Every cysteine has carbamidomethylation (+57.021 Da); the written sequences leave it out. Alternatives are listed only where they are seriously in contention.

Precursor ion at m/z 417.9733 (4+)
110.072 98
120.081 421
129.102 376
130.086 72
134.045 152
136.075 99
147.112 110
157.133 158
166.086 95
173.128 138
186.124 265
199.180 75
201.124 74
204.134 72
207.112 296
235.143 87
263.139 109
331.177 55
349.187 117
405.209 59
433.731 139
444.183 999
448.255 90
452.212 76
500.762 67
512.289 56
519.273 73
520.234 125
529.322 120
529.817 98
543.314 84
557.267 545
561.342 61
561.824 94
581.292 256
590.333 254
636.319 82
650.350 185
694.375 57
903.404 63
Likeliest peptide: KEVHVLCLGLDNSGK
Probability: 90%
Mods: only the fixed ones
Chemical formula: C71H121N21O23S
Error: -1.4 ppm
Share of listed intensity explained: 20%
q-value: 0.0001
From protein: ADP-ribosylation factor-like protein 6 (ARL6, Q9H0F7)
Taxon: Homo sapiens
Interpreted peaks:
110.072 98 imm. H
120.081 421 ?
129.102 376 y1-H2O
130.086 72 y1-NH3
134.045 152 ?
136.075 99 ?
147.112 110 y1
157.133 158 ?
166.086 95 ?
173.128 138 ?
186.124 265 y2-H2O
199.180 75 ?
201.124 74 ?
204.134 72 y2
207.112 296 ?
235.143 87 ?
263.139 109 ?
331.177 55 ?
349.187 117 ?
405.209 59 y4
433.731 139 b7²⁺
444.183 999 ?
448.255 90 ?
452.212 76 ?
500.762 67 ?
512.289 56 ?
519.273 73 ?
520.234 125 y5
529.322 120 ?
529.817 98 ?
543.314 84 ?
557.267 545 ?
561.342 61 ?
561.824 94 ?
581.292 256 ?
590.333 254 ?
636.319 82 ?
650.350 185 ?
694.375 57 ?
903.404 63 ?

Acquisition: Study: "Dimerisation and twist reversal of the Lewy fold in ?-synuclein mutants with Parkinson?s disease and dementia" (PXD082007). The sample derives from Homo sapiens. Conditions of this sample: material: brain; extract: sarkosyl-insoluble fraction; method: label-free LC-MS/MS, Q Exactive Plus. Peptides were produced with trypsin as the protease. Fragmented by HCD.